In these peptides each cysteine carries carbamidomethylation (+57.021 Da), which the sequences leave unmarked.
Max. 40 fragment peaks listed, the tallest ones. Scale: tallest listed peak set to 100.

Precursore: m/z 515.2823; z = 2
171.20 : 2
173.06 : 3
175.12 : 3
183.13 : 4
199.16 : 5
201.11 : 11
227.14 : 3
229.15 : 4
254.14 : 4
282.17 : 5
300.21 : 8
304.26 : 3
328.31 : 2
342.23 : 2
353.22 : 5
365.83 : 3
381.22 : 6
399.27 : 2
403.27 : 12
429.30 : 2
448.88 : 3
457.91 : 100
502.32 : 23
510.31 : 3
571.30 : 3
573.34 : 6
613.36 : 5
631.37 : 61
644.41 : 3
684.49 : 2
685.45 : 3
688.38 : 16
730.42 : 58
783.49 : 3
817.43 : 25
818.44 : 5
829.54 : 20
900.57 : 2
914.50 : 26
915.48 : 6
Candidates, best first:
1. EAVVEVVER, probability 0.99
Mods: none
Molecular formula: C44H76N12O16
Calculated mass: 1028.5502 Da
Error: -0.2 ppm
Matched intensity: 50%
Backbone bonds with an ion: 8 of 8
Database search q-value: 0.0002
Stretches of unproven order: none
Ion assignments:
173.06,a2+
175.12,y1+
183.13,b2-H2O+
201.11,b2+
282.17,b3-H2O+
300.21,b3+
304.26,y2+
365.83,y6++
381.22,b4-H2O+
399.27,b4+
403.27,y3+
502.32,y4+
510.31,b5-H2O+
613.36,y5-H2O+
631.37,y5+
730.42,y6+
829.54,y7+
900.57,y8+

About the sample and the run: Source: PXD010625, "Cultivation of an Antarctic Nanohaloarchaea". Conditions of this sample: run type: fraction series; organism: Candidatus Nanohaloarchaeum antarcticus with Halorubrum lacusprofundi (enrichment co-culture); material: cells (whole cell protein extract); extract: SDS-PAGE gel slice, in-gel trypsin digest; fraction: gel slice 95-175 kDa. Digestion of the proteins employed trypsin. Spectra from Orbitrap Fusion Lumos. Fragment tolerance: 0.5 m/z.